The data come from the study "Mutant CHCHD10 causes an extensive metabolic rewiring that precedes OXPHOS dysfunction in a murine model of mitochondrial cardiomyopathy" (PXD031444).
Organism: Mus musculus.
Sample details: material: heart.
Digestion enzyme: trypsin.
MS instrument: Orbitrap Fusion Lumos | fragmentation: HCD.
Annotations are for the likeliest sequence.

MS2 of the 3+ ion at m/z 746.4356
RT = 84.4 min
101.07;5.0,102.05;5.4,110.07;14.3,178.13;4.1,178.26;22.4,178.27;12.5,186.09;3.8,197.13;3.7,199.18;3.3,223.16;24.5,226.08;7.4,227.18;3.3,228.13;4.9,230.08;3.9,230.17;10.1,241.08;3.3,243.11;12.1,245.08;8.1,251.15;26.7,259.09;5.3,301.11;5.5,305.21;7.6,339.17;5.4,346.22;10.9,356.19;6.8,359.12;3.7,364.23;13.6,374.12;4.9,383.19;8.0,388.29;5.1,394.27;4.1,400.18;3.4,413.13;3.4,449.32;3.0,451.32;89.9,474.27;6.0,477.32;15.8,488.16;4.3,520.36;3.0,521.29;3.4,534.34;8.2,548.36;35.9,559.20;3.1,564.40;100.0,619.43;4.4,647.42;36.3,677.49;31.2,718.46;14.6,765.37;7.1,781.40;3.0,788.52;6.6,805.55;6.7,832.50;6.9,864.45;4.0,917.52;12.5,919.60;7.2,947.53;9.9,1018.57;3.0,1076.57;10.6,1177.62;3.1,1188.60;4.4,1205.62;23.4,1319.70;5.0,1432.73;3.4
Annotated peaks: {"451.32": "y1 +K[+304.2071]", "564.40": "y2 +L", "677.49": "y3 +L", "805.55": "y4 +Q", "919.60": "y5 +N", "251.15": "b2 +HI", "364.23": "b3 +L", "477.32": "b4 +L", "548.36": "b5 +A", "647.42": "b6 +V", "718.46": "b7 +A", "832.50": "b8 +N", "947.53": "b9 +D", "474.27": "b9++", "1076.57": "b10 +E", "1205.62": "b11 +E", "1432.73": "b13 +LN", "788.52": "y4-NH3", "346.22": "b3-H2O", "1188.60": "b11-NH3", "223.16": "a2", "449.32": "a4", "520.36": "a5", "619.43": "a6", "1177.62": "a11", "186.09": "int. AN", "199.18": "int. IL-CO", "227.18": "int. IL", "228.13": "int. LN", "230.08": "int. ND", "241.08": "int. EE-H2O", "243.11": "int. NQ", "245.08": "int. DE", "259.09": "int. EE", "301.11": "int. AND", "356.19": "int. LNQ", "359.12": "int. NDE", "374.12": "int. DEE", "400.18": "int. VAND", "488.16": "int. NDEE", "101.07": "Imm-Q", "102.05": "Imm-E", "110.07": "Imm-H", "305.21": "cleaved tag"}
Proposed sequence: HILLAVANDEELNQLLK[+304.2071]
Conf.: very strong
Theoretical neutral mass: 2236.2752 Da
Precursor error: +4.4 ppm
Share of listed intensity explained: 82%
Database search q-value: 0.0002
Precursor neutral mass: 2236.285 Da
Order not fixed by the main ion series: H1-I2